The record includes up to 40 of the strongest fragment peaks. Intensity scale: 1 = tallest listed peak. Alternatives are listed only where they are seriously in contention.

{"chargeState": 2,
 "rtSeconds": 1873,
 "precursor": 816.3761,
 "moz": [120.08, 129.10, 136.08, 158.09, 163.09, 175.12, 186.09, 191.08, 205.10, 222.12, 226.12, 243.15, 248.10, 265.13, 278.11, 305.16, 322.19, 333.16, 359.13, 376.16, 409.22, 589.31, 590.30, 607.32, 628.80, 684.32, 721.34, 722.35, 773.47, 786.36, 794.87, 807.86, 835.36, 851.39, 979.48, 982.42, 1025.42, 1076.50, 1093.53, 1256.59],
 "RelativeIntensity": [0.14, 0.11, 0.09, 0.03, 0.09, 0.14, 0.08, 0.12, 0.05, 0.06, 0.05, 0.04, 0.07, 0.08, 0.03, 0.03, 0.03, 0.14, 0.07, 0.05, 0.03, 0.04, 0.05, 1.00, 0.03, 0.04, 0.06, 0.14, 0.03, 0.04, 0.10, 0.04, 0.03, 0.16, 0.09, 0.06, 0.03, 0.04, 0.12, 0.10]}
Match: [Carbamyl]-FGQYNKEDPTSFR, probability 0.99
Theoretical neutral mass: 1630.7376 Da
Intensity explained: 80%
Cleavages seen: 11 of 12
Measured neutral mass: 1630.738 Da
Fragment annotation: 175.12 y1; 322.19 y2; 409.22 y3; 607.32 y5; 722.35 y6; 851.39 y7; 979.48 y8; 1093.53 y9; 1256.59 y10; 628.80 y10++; 721.34 y12++; 191.08 b1; 248.10 b2; 376.16 b3; 1025.42 b8; 158.09 y1-NH3; 305.16 y2-NH3; 589.31 y5-H2O; 590.30 y5-NH3; 1076.50 y9-NH3; 684.32 y11-NH3++; 359.13 b3-NH3; 163.09 a1; 807.86 parent-NH3++; 186.09 internal GQ; 243.15 internal NK; 278.11 internal YN; 120.08 Imm-F; 136.08 Imm-Y

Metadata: The sample originates from Homo sapiens. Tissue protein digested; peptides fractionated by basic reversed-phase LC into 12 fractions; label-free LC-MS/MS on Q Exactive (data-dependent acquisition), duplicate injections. Experimental condition: material: lung tissue; clinical group: lung squamous cell carcinoma tumor; method: label-free LC-MS/MS, Q Exactive, basic reversed-phase fractionation; fraction: bRPLC fraction 11. Proteins were cut into peptides with trypsin. Note that fragmentation was by HCD.